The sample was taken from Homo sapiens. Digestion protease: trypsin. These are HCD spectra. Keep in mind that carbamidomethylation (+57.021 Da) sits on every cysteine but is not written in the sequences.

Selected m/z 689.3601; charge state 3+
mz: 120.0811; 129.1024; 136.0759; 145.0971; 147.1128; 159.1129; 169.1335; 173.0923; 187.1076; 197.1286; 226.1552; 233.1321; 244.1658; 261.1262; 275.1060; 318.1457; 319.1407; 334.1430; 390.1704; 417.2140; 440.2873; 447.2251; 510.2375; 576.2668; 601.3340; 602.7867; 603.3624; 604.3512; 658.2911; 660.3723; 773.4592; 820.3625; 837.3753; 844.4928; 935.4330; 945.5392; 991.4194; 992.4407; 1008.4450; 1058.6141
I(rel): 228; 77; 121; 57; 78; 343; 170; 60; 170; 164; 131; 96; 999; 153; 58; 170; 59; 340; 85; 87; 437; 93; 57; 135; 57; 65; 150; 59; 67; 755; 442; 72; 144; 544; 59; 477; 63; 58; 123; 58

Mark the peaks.
147.1128 = y1, 244.1658 = y2, 440.2873 = y4, 660.3723 = y6, 773.4592 = y7, 844.4928 = y8, 945.5392 = y9, 1058.6141 = y10, 187.1076 = b2, 334.1430 = b3, 447.2251 = b4, 576.2668 = b5, 837.3753 = b7, 1008.4450 = b9, 129.1024 = y1-H2O, 226.1552 = y2-H2O, 991.4194 = b9-NH3, 159.1129 = a2, 145.0971 = internal-TA-CO, 169.1335 = internal-PV-CO, 173.0923 = internal-TA, 197.1286 = internal-PV, 233.1321 = internal-M(ox)L-CO, 261.1262 = internal-M(ox)L, 318.1457 = internal-GYP, 319.1407 = internal-NFG, 390.1704 = internal-M(ox)LE, 417.2140 = internal-GYPV, 120.0811 = F immonium, 136.0759 = Y immonium

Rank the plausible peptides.
SVM(ox)LENFGNLTALGYPVPK 99%

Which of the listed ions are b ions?
b2, b3, b4, b5, b7 and b9.

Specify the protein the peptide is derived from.
Zinc finger protein 19 (ZNF19, P17023), residues 41 to 59.

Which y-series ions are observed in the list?
y1, y2, y4, y6, y7, y8, y9 and y10.

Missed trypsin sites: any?
Count: 0.